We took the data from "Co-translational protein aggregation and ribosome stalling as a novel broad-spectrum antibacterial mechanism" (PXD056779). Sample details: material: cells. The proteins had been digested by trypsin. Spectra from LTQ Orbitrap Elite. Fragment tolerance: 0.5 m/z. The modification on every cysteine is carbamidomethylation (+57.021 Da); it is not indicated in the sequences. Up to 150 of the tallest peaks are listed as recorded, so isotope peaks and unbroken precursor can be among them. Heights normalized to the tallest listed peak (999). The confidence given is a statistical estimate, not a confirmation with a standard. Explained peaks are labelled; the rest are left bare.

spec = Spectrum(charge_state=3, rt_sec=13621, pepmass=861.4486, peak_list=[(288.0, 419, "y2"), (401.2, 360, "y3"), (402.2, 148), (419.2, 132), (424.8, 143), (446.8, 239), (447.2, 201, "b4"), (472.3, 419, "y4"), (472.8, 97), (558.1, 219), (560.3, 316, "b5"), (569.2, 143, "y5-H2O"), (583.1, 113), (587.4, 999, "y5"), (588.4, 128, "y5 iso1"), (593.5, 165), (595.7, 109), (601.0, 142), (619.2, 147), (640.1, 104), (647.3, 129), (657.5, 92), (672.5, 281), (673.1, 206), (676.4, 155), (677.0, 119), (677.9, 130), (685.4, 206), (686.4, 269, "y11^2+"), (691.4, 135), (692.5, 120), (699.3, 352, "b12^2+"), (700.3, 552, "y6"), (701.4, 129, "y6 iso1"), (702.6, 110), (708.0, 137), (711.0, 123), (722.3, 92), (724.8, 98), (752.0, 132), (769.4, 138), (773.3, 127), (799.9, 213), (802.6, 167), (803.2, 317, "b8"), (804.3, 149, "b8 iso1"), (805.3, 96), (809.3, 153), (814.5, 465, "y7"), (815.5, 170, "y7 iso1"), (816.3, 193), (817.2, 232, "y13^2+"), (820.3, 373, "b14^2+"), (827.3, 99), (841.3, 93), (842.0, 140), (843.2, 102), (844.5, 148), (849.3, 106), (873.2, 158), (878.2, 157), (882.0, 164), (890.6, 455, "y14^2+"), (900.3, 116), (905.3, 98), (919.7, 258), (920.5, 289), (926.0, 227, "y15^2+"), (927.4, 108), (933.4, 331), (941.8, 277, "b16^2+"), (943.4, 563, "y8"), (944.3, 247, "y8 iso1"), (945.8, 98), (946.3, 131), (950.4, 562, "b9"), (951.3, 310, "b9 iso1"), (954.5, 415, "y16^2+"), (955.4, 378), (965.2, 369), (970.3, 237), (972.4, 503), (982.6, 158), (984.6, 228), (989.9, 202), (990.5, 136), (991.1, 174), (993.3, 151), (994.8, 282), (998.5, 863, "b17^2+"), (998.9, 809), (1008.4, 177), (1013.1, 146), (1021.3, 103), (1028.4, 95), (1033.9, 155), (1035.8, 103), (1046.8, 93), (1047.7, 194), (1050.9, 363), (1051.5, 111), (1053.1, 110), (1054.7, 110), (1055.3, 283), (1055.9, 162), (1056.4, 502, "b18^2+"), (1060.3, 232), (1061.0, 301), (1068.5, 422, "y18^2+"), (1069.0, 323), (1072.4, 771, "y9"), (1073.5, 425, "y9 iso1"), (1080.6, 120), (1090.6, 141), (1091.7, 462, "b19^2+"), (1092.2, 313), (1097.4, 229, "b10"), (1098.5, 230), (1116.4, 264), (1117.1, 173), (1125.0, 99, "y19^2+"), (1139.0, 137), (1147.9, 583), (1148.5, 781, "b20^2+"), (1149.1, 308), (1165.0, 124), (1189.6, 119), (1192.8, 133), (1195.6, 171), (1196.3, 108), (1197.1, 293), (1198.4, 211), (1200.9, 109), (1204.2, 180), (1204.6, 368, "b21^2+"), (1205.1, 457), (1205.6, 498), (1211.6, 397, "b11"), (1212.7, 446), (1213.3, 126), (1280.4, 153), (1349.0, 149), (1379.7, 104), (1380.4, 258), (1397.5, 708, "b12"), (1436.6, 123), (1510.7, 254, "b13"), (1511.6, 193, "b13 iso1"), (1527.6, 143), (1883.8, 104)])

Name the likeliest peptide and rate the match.
YGIILDGAFFNWLEENLDALLR (very high, 99%)

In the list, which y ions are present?
y2, y3, y4, y5, y6, y7, y8, y9, y11, y13, y14, y15, y16, y18 and y19.